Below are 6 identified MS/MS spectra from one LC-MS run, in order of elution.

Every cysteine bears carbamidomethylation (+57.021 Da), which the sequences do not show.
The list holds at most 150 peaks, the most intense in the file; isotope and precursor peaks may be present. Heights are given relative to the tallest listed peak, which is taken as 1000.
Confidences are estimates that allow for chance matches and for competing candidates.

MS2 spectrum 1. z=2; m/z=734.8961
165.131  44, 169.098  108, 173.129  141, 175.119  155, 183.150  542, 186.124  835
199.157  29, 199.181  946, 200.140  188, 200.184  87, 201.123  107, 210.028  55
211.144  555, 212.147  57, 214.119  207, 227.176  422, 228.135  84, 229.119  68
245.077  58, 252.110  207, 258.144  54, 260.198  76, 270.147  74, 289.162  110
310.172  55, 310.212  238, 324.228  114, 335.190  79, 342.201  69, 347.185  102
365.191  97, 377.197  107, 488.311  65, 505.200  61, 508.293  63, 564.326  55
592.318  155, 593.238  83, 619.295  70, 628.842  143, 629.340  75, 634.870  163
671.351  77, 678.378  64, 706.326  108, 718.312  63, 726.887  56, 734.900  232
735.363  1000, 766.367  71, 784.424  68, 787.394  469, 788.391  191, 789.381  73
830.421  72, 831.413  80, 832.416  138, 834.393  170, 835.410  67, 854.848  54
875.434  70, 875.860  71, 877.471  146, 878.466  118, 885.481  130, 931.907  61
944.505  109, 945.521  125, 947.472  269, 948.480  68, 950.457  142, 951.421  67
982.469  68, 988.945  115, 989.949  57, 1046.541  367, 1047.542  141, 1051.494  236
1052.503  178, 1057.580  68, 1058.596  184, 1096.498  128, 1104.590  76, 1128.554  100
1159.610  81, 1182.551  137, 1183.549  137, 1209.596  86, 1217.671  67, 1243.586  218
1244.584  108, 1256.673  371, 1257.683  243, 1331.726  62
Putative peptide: HNLNLPYEDLLK
P(correct): 90%
Error: +3.7 ppm | Explained intensity: 11% | Residues whose order the peaks leave open: N4-L5, P6-E8, L11-K12
Labelled peaks:
- precursor 2+, 734.90
- b2, 252.11
- b5, 592.32
- y7, 877.47
- b9, 1096.50
- b3-H2O, 347.19
- b3, 365.19
- b10, 1209.60
- y2, 260.20
- y9, 1104.59
- y10, 1217.67
- b7-NH3, 835.41
- y4, 488.31
- y11, 1331.73
- a5, 564.33
Probably mixed in: LIILDEADHMTYPAQNAMR (3+), giving y1 175.12, b2 227.18, y3 377.20, y7 787.39, y8 950.46, y10 1182.55

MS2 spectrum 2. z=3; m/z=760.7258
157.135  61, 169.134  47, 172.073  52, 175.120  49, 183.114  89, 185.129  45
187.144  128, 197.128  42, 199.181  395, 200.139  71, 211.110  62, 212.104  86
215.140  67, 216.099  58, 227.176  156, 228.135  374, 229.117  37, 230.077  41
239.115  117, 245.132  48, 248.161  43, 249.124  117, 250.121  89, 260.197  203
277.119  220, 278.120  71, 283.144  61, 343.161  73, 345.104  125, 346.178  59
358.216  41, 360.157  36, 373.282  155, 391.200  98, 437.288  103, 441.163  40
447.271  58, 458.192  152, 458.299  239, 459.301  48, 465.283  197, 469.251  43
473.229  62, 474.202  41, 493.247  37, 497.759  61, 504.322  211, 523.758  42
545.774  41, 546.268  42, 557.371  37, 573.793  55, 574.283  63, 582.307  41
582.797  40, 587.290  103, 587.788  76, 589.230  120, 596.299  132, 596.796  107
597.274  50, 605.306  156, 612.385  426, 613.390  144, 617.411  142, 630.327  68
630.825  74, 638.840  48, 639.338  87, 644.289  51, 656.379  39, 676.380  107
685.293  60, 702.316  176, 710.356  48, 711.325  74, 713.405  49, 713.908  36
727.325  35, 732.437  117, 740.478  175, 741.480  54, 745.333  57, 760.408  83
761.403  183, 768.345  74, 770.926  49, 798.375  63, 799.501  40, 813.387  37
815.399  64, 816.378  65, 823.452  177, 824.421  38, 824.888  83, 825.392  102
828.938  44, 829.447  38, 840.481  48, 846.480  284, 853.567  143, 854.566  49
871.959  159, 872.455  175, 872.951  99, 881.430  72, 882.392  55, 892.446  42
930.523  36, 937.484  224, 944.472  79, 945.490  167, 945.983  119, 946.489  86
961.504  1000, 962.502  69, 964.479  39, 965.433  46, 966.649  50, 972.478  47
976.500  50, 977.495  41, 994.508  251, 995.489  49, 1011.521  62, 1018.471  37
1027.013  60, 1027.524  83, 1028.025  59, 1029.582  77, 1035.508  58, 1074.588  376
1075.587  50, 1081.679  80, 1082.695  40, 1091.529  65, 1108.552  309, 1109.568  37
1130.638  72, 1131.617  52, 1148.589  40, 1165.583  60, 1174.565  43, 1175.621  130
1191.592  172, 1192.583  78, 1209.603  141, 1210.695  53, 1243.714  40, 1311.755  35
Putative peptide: INYFSDDNTEDIIKPLNLR
P(correct): 99%
Error: +5.3 ppm | Explained intensity: 19% | Residues whose order the peaks leave open: I1-N2, S5-D6, T9-E10, P15-L18
Labelled peaks:
- y5, 612.39
- b2, 228.14
- y6, 740.48
- y15 2+ isotope, 872.46
- y16 2+, 945.49
- y15 2+, 871.96
- y5 isotope, 613.39
- y7, 853.57
- y15 2+ 2nd isotope, 872.95
- b3, 391.20
- y17 2+ isotope, 1027.52
- y9, 1081.68
- a2, 200.14
- b2-NH3, 211.11
- y17 2+, 1027.01
- y17 2+ 2nd isotope, 1028.03
- y6 isotope, 741.48
- y8, 966.65
- y1, 175.12
- y7 isotope, 854.57
- y13 2+, 770.93
- y12 2+, 713.41
- y11 2+, 656.38
- y12 2+ isotope, 713.91
- y11, 1311.76
Probably mixed in: FELTTEEIVPITK (2+), giving y2 248.16, b2 277.12, y4 458.30, y5 557.37, y7 799.50, y9 1029.58, y10 1130.64, y11 1243.71

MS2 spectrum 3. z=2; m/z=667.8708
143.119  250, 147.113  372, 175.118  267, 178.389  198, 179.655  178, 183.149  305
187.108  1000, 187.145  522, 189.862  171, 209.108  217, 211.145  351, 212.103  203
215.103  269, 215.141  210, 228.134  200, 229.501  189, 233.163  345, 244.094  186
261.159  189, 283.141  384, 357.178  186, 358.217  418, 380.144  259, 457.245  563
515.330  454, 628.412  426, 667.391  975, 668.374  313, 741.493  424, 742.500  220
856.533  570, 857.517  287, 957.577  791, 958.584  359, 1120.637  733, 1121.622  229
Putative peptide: DVYTDIIINIR
P(correct): 99%
Error: +2.2 ppm | Explained intensity: 45% | Residues whose order the peaks leave open: D1-V2, I8-I10
Labelled peaks:
- a2, 187.11
- y8, 957.58
- y9, 1120.64
- y7, 856.53
- y4, 515.33
- y5, 628.41
- y6, 741.49
- y8 isotope, 958.58
- b2, 215.10
- y1, 175.12
- YTD internal, 380.14
- y6 isotope, 742.50
- IN internal, 228.13

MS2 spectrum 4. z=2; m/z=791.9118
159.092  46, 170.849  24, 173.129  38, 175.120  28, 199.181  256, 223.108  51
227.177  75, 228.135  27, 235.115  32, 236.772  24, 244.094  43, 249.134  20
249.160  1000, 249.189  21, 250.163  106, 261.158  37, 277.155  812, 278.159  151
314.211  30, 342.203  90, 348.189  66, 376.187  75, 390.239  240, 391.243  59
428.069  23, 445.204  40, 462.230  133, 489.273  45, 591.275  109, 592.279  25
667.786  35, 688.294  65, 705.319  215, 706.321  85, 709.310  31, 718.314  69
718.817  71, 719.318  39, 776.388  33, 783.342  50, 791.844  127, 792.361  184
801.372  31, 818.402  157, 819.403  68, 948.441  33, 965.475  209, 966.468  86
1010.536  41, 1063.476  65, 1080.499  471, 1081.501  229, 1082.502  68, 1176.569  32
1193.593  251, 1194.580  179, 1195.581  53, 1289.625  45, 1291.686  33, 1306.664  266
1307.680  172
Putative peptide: YILIDFLNENSNK
P(correct): 99%
Error: +3.3 ppm | Explained intensity: 79% | Residues whose order the peaks leave open: Y1-I2, N12-K13
Labelled peaks:
- a2, 249.16
- b2, 277.16
- y9, 1080.50
- y11, 1306.66
- IL-CO internal, 199.18
- y10, 1193.59
- b3, 390.24
- y9 isotope, 1081.50
- y6, 705.32
- y8, 965.48
- y7, 818.40
- b2 isotope, 278.16
- y4, 462.23
- y5, 591.28
- a2 isotope, 250.16
- LID internal, 342.20
- y6 isotope, 706.32
- IDF internal, 376.19
- IL internal, 227.18
- y9 2nd isotope, 1082.50
- y7 isotope, 819.40
- y3, 348.19
- y9-NH3, 1063.48
- y6-NH3, 688.29
- b3 isotope, 391.24
- LIDF internal, 489.27
- y11-NH3, 1289.63
- NE internal, 244.09
- y4-NH3, 445.20
- y2, 261.16
- y8-NH3, 948.44
- y10-NH3, 1176.57
- y7-NH3, 801.37
- LN internal, 228.14
- y5 isotope, 592.28

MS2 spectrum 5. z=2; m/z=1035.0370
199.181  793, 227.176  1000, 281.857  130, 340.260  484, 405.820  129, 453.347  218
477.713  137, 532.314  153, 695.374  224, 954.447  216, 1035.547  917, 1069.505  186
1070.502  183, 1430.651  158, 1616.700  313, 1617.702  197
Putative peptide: IIIIADDFVDMQYGTGAVK
P(correct): 90%
Error: +2.1 ppm | Explained intensity: 72% | Residues whose order the peaks leave open: A5-D6, D7-V9, D10-Q12, G14-K19
Labelled peaks:
- b2, 227.18
- a2, 199.18
- b3, 340.26
- y15, 1616.70
- y7, 695.37
- b4, 453.35
- y15 isotope, 1617.70
- y10, 1069.51
- y10 isotope, 1070.50
- y13, 1430.65
- y6, 532.31

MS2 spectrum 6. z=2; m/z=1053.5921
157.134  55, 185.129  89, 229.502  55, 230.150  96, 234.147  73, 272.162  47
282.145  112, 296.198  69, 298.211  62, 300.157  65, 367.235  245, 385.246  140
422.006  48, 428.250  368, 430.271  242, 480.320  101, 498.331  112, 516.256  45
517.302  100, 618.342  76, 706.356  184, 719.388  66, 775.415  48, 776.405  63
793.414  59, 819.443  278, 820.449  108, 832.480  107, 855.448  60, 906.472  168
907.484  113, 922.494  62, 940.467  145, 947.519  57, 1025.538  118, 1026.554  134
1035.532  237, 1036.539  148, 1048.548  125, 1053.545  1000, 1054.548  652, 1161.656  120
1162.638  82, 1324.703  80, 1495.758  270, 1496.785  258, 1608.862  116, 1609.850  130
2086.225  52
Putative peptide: LAISLLGNYLTDLTTSPVSK
P(correct): 99%
Error: +3.6 ppm | Explained intensity: 32% | Residues whose order the peaks leave open: L1-A2, G7-N8, P17-V18, S19-K20
Labelled peaks:
- y14, 1495.76
- b4-H2O, 367.24
- y4, 430.27
- b4, 385.25
- y10, 1048.55
- y11, 1161.66
- y15, 1608.86
- b5, 498.33
- y8, 832.48
- b5-H2O, 480.32
- y5, 517.30
- b2, 185.13
- y12, 1324.70
- y6, 618.34
- y2, 234.15
- y7, 719.39
- b3, 298.21
- y9, 947.52
- a2, 157.13
- AIS internal, 272.16
- y10-NH3 2+, 516.26

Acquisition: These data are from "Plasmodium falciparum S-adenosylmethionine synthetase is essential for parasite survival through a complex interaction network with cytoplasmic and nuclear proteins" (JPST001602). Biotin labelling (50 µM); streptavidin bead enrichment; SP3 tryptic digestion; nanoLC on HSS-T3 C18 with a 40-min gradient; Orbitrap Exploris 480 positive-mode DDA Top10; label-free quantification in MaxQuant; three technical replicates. Experimental condition: organism: Plasmodium falciparum; strain: NF54; extract: streptavidin pull-down of biotinylated proteins; method: nanoLC-MS/MS Orbitrap Exploris 480 DDA positive mode. The protein sample was treated with trypsin for digestion. Ions fragmented via HCD.